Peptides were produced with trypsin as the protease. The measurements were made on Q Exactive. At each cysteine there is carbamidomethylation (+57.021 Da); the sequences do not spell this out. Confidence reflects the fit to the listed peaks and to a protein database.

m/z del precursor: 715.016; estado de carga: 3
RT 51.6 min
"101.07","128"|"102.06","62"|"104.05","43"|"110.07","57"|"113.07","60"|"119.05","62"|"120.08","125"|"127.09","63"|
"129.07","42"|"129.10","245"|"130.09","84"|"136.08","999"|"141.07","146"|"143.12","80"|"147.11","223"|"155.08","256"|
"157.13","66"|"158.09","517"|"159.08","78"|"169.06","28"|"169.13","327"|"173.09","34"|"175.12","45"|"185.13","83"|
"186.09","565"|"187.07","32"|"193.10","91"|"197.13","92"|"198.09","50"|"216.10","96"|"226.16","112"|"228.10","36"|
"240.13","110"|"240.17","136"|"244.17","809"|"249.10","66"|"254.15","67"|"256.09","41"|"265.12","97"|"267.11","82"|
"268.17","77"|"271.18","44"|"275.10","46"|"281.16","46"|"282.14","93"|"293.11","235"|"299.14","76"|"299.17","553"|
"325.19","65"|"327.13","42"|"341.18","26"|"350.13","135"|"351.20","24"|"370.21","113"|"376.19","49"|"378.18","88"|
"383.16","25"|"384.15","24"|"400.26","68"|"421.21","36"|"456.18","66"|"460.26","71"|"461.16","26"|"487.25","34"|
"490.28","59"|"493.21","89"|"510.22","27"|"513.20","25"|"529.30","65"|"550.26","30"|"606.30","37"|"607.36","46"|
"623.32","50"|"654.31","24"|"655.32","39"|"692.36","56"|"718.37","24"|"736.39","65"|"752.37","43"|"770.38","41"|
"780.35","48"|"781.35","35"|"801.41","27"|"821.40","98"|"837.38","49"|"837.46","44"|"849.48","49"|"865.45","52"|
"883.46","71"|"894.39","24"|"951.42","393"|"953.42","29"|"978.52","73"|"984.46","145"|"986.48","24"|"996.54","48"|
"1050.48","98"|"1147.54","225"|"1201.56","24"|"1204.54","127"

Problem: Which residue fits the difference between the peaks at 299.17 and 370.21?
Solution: Spacing 71.04 -> alanine (A), residue mass 71.04.

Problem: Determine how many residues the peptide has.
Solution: Its length is 20 residues.

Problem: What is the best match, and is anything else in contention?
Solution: NAIASSQPGIGYYEYEGVPK, probability 0.99

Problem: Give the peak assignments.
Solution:
immonium Q 101.07
immonium E 102.06
int(PG-CO) 127.09
y(1)-H2O 129.10
y(1)-NH3 130.09
immonium Y 136.08
int(AS-H2O) 141.07
y(1) 147.11
int(PG) 155.08
int(AI-CO) 157.13
a(2) 158.09
int(AS) 159.08
b(2)-NH3 169.06
int(VP-CO) 169.13
int(AI) 185.13
b(2) 186.09
int(EG) 187.07
int(VP) 197.13
int(SQ-H2O) 198.09
int(SQ) 216.10
y(2)-H2O 226.16
y(2) 244.17
int(GVP) 254.15
int(YE-CO) 265.12
int(PGI) 268.17
a(3) 271.18
int(YE-H2O) 275.10
b(3)-H2O 281.16
b(3)-NH3 282.14
int(YE) 293.11
int(YY-CO) 299.14
b(3) 299.17
int(PGIG) 325.19
int(YY) 327.13
int(YEG) 350.13
b(4) 370.21
int(GYY) 384.15
y(4) 400.26
int(YYE) 456.18
int(GYYE) 513.20
y(5) 529.30
b(7)-H2O 654.31
b(7)-NH3 655.32
y(6) 692.36
b(8)-NH3 752.37
y(7) 821.40
y(8) 984.46
y(9) 1147.54
y(10) 1204.54

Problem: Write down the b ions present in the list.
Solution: b2, b3 and b4.

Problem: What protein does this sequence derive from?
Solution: Methyl-accepting chemotaxis protein (HMPREF9195_00557, A0AA87TFQ9, Treponema medium), residues 237 to 256.